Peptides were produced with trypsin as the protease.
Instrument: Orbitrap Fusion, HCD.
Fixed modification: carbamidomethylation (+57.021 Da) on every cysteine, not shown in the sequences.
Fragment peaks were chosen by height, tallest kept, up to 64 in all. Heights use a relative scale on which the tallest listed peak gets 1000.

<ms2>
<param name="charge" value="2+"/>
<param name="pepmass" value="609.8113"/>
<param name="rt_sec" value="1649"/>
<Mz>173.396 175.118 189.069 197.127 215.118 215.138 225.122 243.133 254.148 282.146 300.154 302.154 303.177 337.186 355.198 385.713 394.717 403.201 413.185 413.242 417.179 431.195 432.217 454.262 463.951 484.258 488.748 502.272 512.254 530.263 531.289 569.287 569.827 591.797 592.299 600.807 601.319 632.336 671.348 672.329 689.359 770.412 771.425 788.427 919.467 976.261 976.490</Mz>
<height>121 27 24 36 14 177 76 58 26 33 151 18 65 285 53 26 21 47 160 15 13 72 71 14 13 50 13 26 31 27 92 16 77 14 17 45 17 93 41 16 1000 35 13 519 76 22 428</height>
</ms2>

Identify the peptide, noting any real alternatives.
  Q[+0.9840]LGMVGTVEQR	almost certain

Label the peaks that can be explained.
689.359 (y6); 788.427 (y7); 976.490 (y9); 215.138 (a2); 413.185 (b4-H2O); 300.154 (b3); 632.336 (y5); 531.289 (y4); 225.122 (b2-H2O); 919.467 (y8); 431.195 (b4); 432.217 (y3); 303.177 (y2); 243.133 (b2); 403.201 (a4); 600.807 (parent-H2O^2); 671.348 (y6-H2O); 770.412 (y7-H2O); 282.146 (b3-H2O); 512.254 (b5-H2O); 175.118 (y1); 530.263 (b5); 385.713 (y7-H2O^2); 502.272 (a5); 189.069 (int(GM)); 394.717 (y7^2); 302.154 (int(LGM)); 672.329 (y6-NH3); 488.748 (y9^2)

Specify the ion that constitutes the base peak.
The peak at m/z 689.359 belongs to y6, i.e. the last 6 residues (GTVEQR), charge 1+.

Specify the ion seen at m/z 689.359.
That peak, m/z 689.359, is y6: the last 6 residues (GTVEQR), charge 1+.

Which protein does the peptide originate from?
Transcriptional regulator YqjI (yqjI, A0A0D8FT50), residues 155 to 165.

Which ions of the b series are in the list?
b2, b3, b4 and b5.